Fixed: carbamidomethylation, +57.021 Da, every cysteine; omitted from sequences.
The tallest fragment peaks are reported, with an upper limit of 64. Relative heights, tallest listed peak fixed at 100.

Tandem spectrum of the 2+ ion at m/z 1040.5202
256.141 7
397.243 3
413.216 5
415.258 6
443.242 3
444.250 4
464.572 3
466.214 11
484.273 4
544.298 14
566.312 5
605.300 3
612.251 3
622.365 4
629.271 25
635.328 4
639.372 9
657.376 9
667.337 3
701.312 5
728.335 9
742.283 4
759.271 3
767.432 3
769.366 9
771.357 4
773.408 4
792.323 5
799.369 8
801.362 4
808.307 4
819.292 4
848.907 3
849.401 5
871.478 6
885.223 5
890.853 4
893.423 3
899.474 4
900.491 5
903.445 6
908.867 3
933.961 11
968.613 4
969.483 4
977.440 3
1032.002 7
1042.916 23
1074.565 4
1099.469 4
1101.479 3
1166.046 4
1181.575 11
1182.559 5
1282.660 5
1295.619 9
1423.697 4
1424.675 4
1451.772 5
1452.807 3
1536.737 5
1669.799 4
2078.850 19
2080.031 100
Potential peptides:
1. TISLEIQNPDGIAVYGM[Oxidation]SR	99%
Modified residues: oxidation on M17
Molecular formula: C89H146N24O31S
Theoretical neutral mass: 2079.0307 Da
Precursor mass error: -2.3 ppm
Matched intensity: 52%
Cleavages seen: 10 of 18
From protein: Complement C3-like (LOC113065133, A0A6P6M5W1)
Ions assigned:
mz,ion
466.21,y4
629.27,y5
728.34,y6
799.37,y7
969.48,y9
1181.58,y11
1295.62,y12
1536.74,y14
415.26,b4
544.30,b5
657.38,b6
899.47,b8
1451.77,b14
612.25,y5-NH3
397.24,b4-H2O
639.37,b6-H2O
767.43,b7-H2O
1032.00,precursor-NH3 2+
2080.03,precursor
484.27,internal LEIQ

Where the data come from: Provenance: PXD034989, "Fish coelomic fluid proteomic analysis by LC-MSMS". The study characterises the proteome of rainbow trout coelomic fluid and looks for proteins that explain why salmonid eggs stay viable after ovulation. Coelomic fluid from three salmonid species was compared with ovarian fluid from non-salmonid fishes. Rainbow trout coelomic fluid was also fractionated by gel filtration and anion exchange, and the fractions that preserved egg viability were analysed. The peptides come from proteins digested with trypsin. Instrument of acquisition: timsTOF Pro.